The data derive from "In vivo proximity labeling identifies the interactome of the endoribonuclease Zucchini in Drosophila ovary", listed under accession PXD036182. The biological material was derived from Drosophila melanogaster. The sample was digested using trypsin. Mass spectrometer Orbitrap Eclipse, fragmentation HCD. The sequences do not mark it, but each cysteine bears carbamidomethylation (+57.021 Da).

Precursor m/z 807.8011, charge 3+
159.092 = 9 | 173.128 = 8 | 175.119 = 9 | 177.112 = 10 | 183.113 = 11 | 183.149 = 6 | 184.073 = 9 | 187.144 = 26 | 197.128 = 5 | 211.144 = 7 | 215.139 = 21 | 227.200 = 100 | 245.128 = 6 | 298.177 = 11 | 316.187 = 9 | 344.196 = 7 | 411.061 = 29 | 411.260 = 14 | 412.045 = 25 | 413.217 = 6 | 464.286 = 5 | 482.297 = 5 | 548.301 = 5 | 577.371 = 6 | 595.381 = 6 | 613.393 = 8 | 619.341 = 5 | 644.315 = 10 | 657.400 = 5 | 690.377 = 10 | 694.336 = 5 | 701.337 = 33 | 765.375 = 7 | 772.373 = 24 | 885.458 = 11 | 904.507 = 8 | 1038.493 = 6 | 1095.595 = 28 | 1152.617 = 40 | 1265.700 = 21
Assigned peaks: 159.092 W immonium, 175.119 y1, 183.149 internal PL-CO, 187.144 a2, 197.128 b2-H2O, 211.144 internal PL, 215.139 b2, 245.128 internal PF, 298.177 b3-H2O, 316.187 b3, 344.196 internal PFV, 411.260 b4-H2O, 548.301 y10^2, 595.381 b6-H2O, 613.393 b6, 644.315 y5, 657.400 internal PFVSIL, 701.337 y6, 772.373 y7, 885.458 y8, 1095.595 y10, 1152.617 y11, 1265.700 y12
Proposed peptide: TITILAPFVSILGPLIAGPWADR - 0.99
PTMs: none
Elemental formula: C116H185N27O29
Monoisotopic mass: 2420.3832 Da
Precursor error: -0.7 ppm
Bond coverage: 11 of 22
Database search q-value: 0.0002
Measured neutral mass: 2420.381 Da
Order not shown by the fragments: T1-I2, I4-A6, P7-I11, P14-L15, P19-D22